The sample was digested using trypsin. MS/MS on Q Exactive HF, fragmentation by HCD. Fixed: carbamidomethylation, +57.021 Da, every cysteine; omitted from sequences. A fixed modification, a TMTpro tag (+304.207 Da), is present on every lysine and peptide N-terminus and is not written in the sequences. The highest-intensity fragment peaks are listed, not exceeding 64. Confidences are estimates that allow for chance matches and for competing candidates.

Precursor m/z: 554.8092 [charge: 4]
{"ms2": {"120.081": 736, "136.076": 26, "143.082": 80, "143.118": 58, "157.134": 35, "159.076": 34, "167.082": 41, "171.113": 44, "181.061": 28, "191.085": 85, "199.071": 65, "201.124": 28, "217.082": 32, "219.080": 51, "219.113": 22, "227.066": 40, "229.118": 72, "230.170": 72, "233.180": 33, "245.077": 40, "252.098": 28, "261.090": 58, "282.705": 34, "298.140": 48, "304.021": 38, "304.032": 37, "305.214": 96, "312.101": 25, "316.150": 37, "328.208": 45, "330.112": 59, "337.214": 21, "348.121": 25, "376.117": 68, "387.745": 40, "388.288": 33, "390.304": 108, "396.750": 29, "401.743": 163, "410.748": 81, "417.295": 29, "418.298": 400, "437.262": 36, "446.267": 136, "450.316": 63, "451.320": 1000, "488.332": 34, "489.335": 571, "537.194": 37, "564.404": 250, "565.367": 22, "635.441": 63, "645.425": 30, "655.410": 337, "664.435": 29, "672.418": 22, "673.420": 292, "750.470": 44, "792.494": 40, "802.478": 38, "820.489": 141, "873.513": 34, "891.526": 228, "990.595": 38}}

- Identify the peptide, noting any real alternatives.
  {"IAPSFAVESMEDALK": "almost certain, 99%"}

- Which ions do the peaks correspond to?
  y1 451.320, imm(F) 120.081, b2 489.335, b1 418.298, b4-H2O 655.410, b4 673.420, y2 564.404, b6 891.526, b5 820.489, a1 390.304, whole tag 305.214, int(SM-CO) 191.085, int(VE) 229.118, int(MED) 376.117, int(ES-H2O) 199.071, y3 635.441, int(ESM-H2O) 330.112, int(ME) 261.090, int(AV-CO) 143.118, int(SM) 219.080, int(VES-H2O) 298.140, int(AV) 171.113, y4 750.470, int(ED) 245.077, a5 792.494, int(ED-H2O) 227.066, b7 990.595, b5-H2O 802.478, int(VES) 316.150, b6-H2O 873.513, y2++ 282.705, int(ES) 217.082, a4 645.425, int(VE-CO) 201.124, int(ESM) 348.121, int(FA) 219.113

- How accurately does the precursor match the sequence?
  The calculated value is m/z 554.8087, and the resulting error is +1.0 ppm.

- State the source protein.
  Carbamoyl-phosphate synthase [ammonia], mitochondrial (Cps1, P07756), residues 561 to 575.